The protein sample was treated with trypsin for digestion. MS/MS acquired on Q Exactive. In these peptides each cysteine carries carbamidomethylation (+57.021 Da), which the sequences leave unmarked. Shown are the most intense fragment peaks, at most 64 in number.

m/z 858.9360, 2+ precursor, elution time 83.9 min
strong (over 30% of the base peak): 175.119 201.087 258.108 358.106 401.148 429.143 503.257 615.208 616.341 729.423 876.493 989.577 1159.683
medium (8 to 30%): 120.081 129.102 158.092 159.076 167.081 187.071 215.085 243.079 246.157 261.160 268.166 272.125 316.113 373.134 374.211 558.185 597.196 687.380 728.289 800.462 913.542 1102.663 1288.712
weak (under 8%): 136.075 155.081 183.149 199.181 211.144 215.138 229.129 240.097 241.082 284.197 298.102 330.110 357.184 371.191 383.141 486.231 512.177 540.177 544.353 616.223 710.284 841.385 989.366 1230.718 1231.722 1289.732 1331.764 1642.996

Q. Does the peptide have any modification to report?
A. Yes. Modification(s): cyclisation to pyroglutamate on the N-terminus.

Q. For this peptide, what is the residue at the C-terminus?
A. R (arginine).

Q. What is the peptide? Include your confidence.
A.
1) [-17.0265]-QMDAEGLLFLIEQAR (confidence 99%)

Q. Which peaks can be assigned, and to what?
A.
* 120.081 = F immonium
* 158.092 = y1-NH3
* 159.076 = int. DA-CO
* 175.119 = y1
* 187.071 = int. DA
* 215.085 = a2
* 229.129 = y2-NH3
* 240.097 = int. EQ-H2O
* 243.079 = b2
* 246.157 = y2
* 258.108 = int. EQ
* 261.160 = int. LF
* 284.197 = int. GLL
* 298.102 = int. DAE-H2O
* 316.113 = int. DAE
* 330.110 = a3
* 357.184 = y3-NH3
* 358.106 = b3
* 371.191 = int. IEQ
* 373.134 = int. DAEG
* 374.211 = y3
* 401.148 = a4
* 429.143 = b4
* 486.231 = y4-NH3
* 503.257 = y4
* 540.177 = b5-H2O
* 558.185 = b5
* 597.196 = b6-H2O
* 615.208 = b6
* 616.341 = y5
* 710.284 = b7-H2O
* 728.289 = b7
* 729.423 = y6
* 876.493 = y7
* 989.577 = y8
* 1102.663 = y9
* 1159.683 = y10
* 1288.712 = y11
Probable second peptide in the scan: EAALTAFVLIALQEAR, charge 2, m/z 858.49; its peaks: b2 201.087, b3 272.125, y6 687.380, y7 800.462, y8 913.542, y11 1230.718, y12 1331.764